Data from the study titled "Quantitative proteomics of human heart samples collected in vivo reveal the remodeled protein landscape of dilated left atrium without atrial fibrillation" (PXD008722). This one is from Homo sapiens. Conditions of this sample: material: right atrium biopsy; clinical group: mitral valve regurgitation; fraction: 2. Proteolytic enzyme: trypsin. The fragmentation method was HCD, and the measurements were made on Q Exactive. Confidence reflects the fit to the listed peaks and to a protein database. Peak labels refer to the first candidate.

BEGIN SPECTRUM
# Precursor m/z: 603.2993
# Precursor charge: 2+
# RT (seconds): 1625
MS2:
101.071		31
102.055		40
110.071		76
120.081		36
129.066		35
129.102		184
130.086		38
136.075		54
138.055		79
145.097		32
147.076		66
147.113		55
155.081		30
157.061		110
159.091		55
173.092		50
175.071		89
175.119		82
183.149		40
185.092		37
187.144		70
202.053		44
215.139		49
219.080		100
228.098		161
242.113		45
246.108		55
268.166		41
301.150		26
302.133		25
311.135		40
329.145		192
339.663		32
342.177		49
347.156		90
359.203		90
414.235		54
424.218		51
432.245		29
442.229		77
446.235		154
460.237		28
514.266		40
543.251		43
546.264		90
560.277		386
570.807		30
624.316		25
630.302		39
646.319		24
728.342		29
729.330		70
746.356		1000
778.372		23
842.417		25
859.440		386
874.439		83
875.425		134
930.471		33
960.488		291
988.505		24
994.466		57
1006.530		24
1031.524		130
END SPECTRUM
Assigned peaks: 175.119 (y1 +R); 359.203 (y3 +PS); 446.235 (y4 +S); 560.277 (y5 +N); 746.356 (y6 +W); 859.440 (y7 +L); 960.488 (y8 +T); 1031.524 (y9 +A); 175.071 (b2 +SS); 246.108 (b3 +A); 347.156 (b4 +T); 460.237 (b5 +L); 646.319 (b6 +W); 342.177 (y3-NH3); 543.251 (y5-NH3); 728.342 (y6-H2O); 729.330 (y6-NH3); 842.417 (y7-NH3); 157.061 (b2-H2O); 228.098 (b3-H2O); 329.145 (b4-H2O); 442.229 (b5-H2O); 147.076 (a2); 432.245 (a5); 145.097 (int(AT-CO)); 155.081 (int(AT-H2O)); 173.092 (int(AT)); 185.092 (int(SP)); 187.144 (int(TL-CO)); 215.139 (int(TL)); 159.091 (imm(W))
What it could be:
* SSATLWNSPSR (0.99)
PTMs: none
Formula: C51H80N16O18
Monoisotopic mass: 1204.5836 Da
Precursor error: +0.3 ppm
Share of listed intensity explained: 70%
Bonds covered: 8 of 10
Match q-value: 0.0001
Protein match: MAP7 domain-containing protein 1 (MAP7D1, Q3KQU3)
Residues: 273-283
Observed mass: 1204.584 Da
Order taken from the database: P9-S10